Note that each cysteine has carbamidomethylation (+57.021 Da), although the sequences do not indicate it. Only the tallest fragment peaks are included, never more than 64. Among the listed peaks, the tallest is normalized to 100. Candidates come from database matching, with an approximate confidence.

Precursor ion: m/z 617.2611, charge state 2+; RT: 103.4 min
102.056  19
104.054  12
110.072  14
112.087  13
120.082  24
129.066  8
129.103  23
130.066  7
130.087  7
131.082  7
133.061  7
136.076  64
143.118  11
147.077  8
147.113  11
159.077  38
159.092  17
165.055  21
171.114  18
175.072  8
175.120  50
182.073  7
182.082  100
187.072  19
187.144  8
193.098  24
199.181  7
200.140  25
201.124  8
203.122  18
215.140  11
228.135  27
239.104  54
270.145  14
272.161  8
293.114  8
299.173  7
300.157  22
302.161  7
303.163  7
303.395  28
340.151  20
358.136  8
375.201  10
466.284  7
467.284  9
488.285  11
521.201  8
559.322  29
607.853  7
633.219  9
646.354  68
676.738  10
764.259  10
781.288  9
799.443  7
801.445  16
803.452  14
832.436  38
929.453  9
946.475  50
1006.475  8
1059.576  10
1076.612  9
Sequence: DAGNYEMITGY - near certain, 99%
PTMs: none
Theoretical neutral mass: 1232.5020 Da
Matched intensity: 32%
Bonds covered: 7 of 10
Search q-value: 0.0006
Species: Drosophila melanogaster
Observed mass: 1232.508 Da
Marked peaks: imm(E) 102.056; imm(M) 104.054; imm(Y) 136.076; a2 159.077; y1 182.082; b2 187.072; y2 239.104; int. ITG 272.161; y3 340.151; b4 358.136; b5 521.201; b6-17 633.219; b7-17 764.259; b7 781.288

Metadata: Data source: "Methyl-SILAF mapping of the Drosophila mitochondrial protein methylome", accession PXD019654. Taxon: Drosophila melanogaster. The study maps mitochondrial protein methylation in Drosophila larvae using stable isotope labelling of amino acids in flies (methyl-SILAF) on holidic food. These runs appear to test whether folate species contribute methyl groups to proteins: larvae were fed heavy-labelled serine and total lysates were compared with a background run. Proteolysis was carried out with trypsin. Peptide fragmentation: HCD.